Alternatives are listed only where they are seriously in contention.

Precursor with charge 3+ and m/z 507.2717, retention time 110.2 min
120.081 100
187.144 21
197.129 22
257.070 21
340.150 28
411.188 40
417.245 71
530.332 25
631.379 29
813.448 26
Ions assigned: immonium F (120.08); b3-H2O (340.15); b4-H2O (411.19); y4 (417.25); y5 (530.33); y6 (631.38); y8-H2O (813.45)
Peptide: ELDAFLAETLAQAK
Est. probability: 0.60
Alternatives: none
Neutral mass: 1518.793 Da

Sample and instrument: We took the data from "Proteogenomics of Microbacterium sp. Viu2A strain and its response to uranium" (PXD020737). This sample is of Microbacterium sp. origin. Proteolysis was carried out with trypsin. Tandem mass spectra were obtained on Q Exactive HF.